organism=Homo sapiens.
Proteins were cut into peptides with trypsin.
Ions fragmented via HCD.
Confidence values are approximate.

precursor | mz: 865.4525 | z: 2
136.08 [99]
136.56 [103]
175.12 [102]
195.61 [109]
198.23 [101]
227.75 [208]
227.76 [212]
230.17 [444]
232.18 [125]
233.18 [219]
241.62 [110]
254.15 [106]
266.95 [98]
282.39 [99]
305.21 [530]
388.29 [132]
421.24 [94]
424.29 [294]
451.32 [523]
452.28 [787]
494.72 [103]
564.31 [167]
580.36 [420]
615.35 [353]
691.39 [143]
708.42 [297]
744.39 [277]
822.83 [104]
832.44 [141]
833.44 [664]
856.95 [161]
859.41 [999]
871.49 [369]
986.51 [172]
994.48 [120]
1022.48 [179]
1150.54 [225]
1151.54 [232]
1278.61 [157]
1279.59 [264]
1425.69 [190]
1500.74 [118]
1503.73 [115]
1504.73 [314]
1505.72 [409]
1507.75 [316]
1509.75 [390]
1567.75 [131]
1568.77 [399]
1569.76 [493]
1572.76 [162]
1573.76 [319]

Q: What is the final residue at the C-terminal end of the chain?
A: The residue is lysine (K).

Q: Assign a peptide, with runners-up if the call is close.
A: (+304.21)-FYEDYQEK(+304.21)
P(correct): 99%

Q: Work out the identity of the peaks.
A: 859.41 b4, 452.28 b1, 305.21 whole tag, 451.32 y1, 580.36 y2, 871.49 y4, 615.35 b2, 708.42 y3, 424.29 a1, 744.39 b3, 1279.59 b7, 1151.54 b6 iso1, 1150.54 b6, 1022.48 b5, 986.51 y5, 856.95 precursor-NH3(2+), 1278.61 y7, 691.39 y3-NH3, 994.48 a5, 136.08 imm. Y

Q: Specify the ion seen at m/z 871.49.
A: The peak at m/z 871.49 comes from y4, that is, the last 4 residues (YQEK), charge 1+.

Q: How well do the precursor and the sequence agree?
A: m/z (calc) = 865.4501; error = +2.8 ppm.

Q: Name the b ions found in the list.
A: b1, b2, b3, b4, b5, b6 and b7.